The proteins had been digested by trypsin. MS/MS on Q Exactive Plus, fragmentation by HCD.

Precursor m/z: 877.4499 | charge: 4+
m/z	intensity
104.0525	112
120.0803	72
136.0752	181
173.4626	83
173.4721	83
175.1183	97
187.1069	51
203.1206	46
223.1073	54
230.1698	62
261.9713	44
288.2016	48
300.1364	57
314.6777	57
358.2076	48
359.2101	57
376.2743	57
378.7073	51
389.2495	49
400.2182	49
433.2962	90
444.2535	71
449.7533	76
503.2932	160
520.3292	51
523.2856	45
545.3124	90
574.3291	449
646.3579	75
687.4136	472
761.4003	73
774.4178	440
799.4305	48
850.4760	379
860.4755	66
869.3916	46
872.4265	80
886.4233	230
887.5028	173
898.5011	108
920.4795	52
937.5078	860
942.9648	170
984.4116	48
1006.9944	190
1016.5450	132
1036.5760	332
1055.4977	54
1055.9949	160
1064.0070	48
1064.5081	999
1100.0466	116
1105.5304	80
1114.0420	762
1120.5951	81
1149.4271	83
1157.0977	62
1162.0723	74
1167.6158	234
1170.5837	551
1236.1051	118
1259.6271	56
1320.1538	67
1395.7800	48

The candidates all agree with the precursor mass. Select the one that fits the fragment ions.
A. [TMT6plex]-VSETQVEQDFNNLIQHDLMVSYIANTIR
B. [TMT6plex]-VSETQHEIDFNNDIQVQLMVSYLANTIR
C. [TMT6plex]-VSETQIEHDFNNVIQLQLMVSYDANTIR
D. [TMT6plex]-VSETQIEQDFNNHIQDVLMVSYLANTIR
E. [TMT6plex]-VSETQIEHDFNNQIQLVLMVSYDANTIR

Choose D, [TMT6plex]-VSETQIEQDFNNHIQDVLMVSYLANTIR.

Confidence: almost certain
Fragment annotation: 175.1183 = y1; 288.2016 = y2; 389.2495 = y3; 503.2932 = y4; 574.3291 = y5; 687.4136 = y6; 850.4760 = y7; 937.5078 = y8; 1036.5760 = y9; 1167.6158 = y10; 545.3124 = b3; 646.3579 = b4; 774.4178 = b5; 887.5028 = b6; 1016.5450 = b7; 1259.6271 = b9; 886.4233 = b13²⁺; 942.9648 = b14²⁺; 1006.9944 = b15²⁺; 1064.5081 = b16²⁺; 1114.0420 = b17²⁺; 1170.5837 = b18²⁺; 1236.1051 = b19²⁺; 920.4795 = y8-NH3; 1055.4977 = b16-H2O²⁺; 1055.9949 = b16-NH3²⁺; 1105.5304 = b17-NH3²⁺; 1162.0723 = b18-NH3²⁺; 1320.1538 = b21-H2O²⁺; 187.1069 = internal VS; 400.2182 = internal LANT; 104.0525 = imm. M; 120.0803 = imm. F; 136.0752 = imm. Y; 230.1698 = cleaved tag